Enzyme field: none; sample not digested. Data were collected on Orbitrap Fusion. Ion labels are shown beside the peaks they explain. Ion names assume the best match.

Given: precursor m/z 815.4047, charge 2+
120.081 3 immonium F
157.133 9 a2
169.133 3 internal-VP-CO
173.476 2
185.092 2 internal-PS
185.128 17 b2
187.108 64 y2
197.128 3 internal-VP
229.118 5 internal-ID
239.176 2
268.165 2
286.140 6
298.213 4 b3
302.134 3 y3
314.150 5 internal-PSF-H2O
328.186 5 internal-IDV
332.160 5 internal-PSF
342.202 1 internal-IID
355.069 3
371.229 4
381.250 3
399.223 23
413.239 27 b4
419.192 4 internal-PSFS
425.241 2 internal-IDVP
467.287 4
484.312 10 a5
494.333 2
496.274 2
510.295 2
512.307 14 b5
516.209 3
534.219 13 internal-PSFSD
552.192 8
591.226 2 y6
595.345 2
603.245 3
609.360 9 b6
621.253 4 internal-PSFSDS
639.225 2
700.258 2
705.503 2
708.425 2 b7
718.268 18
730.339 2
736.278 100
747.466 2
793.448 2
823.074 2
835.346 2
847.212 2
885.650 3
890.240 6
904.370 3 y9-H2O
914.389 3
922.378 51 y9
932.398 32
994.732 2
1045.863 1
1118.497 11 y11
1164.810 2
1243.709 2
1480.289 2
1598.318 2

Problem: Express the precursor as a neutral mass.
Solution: A neutral mass of 1628.795 Da follows from (m/z − 1.00728) × 2.

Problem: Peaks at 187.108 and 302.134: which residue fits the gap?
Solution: The gap is 115.026, which matches aspartate (D), residue mass 115.027.

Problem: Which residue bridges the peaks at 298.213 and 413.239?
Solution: Gap 115.026: aspartate (D), residue mass 115.027.

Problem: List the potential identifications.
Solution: AIIDVPVPSFSDSDPA
Reliability: confident

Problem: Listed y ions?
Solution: y2, y3, y6, y9 and y11.